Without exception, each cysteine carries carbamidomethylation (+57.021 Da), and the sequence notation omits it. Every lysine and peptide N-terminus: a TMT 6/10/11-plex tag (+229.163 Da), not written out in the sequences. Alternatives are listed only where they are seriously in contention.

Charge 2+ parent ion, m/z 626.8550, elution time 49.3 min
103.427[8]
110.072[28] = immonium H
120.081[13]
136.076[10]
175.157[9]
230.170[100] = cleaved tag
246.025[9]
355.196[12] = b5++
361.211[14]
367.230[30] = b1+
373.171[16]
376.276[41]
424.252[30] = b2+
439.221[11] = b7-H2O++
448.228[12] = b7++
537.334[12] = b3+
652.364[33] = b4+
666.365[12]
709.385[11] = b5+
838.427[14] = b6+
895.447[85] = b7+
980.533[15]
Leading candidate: HGIDGEGIIL
ID confidence: 99%
Modifications: only the fixed ones
Formula: C53[13C]4H94N13[15N]O17
Monoisotopic mass: 1251.7026 Da
Intensity explained: 72%
Bond coverage: 7 of 9
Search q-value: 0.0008
From protein: Protein disulfide-isomerase (pdia3, A0A8M1NXI0)
Protein positions: 186-195
Observed mass: 1251.695 Da
Order taken from the database: none

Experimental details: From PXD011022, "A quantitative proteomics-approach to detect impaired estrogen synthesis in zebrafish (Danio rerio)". Organism(s): Danio rerio. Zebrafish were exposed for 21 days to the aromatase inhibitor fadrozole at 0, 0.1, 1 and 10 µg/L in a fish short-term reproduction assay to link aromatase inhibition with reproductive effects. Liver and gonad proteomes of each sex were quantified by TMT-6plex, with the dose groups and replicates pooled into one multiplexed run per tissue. Recorded for this sample: material: liver; time: 21 days exposure. Protein cleavage by trypsin. Mass spectrometer: Q Exactive.